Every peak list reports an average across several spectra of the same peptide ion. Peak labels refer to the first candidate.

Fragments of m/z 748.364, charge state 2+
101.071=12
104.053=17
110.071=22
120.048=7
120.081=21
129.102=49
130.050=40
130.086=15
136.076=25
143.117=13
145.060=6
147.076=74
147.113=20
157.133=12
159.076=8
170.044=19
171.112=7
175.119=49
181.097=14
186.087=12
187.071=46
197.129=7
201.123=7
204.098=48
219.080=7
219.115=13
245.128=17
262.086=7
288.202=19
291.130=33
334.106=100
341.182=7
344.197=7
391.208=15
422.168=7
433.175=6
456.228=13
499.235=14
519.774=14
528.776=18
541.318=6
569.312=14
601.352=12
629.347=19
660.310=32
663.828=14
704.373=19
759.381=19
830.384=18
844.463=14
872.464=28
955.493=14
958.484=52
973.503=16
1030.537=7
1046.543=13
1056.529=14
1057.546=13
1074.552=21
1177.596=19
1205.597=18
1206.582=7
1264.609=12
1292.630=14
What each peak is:
147.076	y1 +Q
204.098	y2 +G
291.130	y3 +S
422.168	y4 +M
391.208	b3 +AYR
660.310	b6 +PGD
759.381	b7 +V
872.464	b8 +L
973.503	b9 +T
1074.552	b10 +T
1205.597	b11 +M
1292.630	b12 +S
130.050	y1-17
186.087	y2-18
187.071	y2-17
955.493	b9-18
528.776	b10-18(2+)
844.463	a8
1177.596	a11
145.060	internal SG
219.080	internal MS
101.071	imm. Q
104.053	imm. M
136.076	imm. Y
1206.582	b11 isotope
Top hit: AYRPGDVLTTMSGQ
Estimated probability: 99%
PTMs: none
Elemental formula: C63H102N18O22S
Cleavages seen: 9 of 13
Stretches of unproven order: A1-R3, P4-D6

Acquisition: The sample was prepared from Escherichia coli. Which fragmentation method? HCD.